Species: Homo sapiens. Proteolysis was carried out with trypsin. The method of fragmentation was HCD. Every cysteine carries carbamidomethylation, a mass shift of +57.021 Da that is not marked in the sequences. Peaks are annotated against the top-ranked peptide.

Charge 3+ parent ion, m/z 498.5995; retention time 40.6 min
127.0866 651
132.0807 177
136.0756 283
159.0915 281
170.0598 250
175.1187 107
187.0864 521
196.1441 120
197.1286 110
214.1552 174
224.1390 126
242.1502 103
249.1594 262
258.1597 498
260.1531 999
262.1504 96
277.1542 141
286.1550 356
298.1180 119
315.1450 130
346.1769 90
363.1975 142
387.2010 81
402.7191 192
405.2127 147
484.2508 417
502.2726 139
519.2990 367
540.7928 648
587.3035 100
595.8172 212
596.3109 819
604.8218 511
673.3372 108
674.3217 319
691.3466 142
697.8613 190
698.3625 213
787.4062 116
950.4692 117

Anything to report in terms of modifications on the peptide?
No, nothing to report.

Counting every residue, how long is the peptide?
The peptide is 12 residues long.

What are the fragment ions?
260.15,y4++
596.31,y10-NH3++
540.79,y9++
604.82,y10++
258.16,a2
484.25,y8++
519.30,y4
286.16,b2
674.32,y6-NH3
136.08,imm Y
159.09,imm W
249.16,int. LY-CO
698.36,y11++ isotope
595.82,y10-H2O++
402.72,y7++
697.86,y11++
214.16,int. QL-CO
405.21,int. QLY
691.35,y6
277.15,int. LY
502.27,y4-NH3
315.15,int. WQ
950.47,y8-NH3
787.41,y7-NH3
673.34,b5-NH3
175.12,y1
242.15,int. QL
262.15,y2
346.18,y6++

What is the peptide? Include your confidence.
#1 VWQLYIGDTRSR, confident